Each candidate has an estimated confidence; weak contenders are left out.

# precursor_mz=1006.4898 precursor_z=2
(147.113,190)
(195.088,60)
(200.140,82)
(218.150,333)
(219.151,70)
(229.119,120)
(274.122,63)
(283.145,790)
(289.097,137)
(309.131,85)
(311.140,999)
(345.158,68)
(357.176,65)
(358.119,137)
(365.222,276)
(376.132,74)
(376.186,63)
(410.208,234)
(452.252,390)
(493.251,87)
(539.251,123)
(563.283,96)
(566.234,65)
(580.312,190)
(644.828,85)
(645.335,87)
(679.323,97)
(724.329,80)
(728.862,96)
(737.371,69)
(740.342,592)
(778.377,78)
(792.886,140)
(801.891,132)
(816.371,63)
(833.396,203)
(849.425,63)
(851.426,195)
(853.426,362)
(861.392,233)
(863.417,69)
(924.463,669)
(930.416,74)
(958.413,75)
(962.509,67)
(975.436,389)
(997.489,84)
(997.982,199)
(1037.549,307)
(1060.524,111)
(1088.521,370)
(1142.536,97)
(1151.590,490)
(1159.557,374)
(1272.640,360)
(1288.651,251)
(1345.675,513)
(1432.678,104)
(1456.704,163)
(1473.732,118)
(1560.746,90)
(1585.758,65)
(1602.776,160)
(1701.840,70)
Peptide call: YFVEQGHNIALC[Carbamidomethyl]QSFAK
Certainty: 0.99
Not ruled out: none in contention
Formula: C91H134N24O26S | Calculated monoisotopic mass: 2010.9622 Da | Matched intensity: 94% | Source protein: Aspartate aminotransferase (FUG_LOCUS296850, A0A4U9FAG3) | Protein positions: 255-271 | Measured neutral mass: 2010.965 Da | Order not shown by the fragments: Y1-F2
Interpreted peaks: b2+ 311.140, a2+ 283.145, y8+ 924.463, y6+ 740.342, y12+ 1345.675, y10+ 1151.590, y4+ 452.252, b8+ 975.436, b10+ 1159.557, b9+ 1088.521, y7+ 853.426, b11+ 1272.640, y2+ 218.150, y9+ 1037.549, y3+ 365.222, y11+ 1288.651, b3+ 410.208, b7+ 861.392, a7+ 833.396, prec-NH3++ 997.982, y15++ 851.426, y1+ 147.113, y5+ 580.312, y13-NH3+ 1456.704, y14+ 1602.776, y14-H2O++ 792.886, internal-C[Carbamidomethyl]QS-H2O 358.119, internal-C[Carbamidomethyl]Q 289.097, y14++ 801.891, b4+ 539.251, internal-VE 229.119, y13+ 1473.732, a9+ 1060.524, b12+ 1432.678, b10-NH3+ 1142.536, y5-NH3+ 563.283, y13-NH3++ 728.862, b13+ 1560.746, y11++ isotope 645.335, y11++ 644.828, internal-GHN 309.131, prec-H2O++ 997.489, y2-H2O+ 200.140, b6+ 724.329, b8-NH3+ 958.413, internal-C[Carbamidomethyl]QS 376.132, y15+ 1701.840, y13++ 737.371, internal-ALC[Carbamidomethyl] 345.158, y14-NH3+ 1585.758, internal-VEQ 357.176, internal-FVE 376.186, internal-LC[Carbamidomethyl] 274.122, internal-GH 195.088

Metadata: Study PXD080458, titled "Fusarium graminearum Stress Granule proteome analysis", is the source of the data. Sample species: Fusarium graminearum. Sample details: extract: stress granule-enriched fraction. The sample was digested using trypsin. What were the spectra measured on? Q Exactive.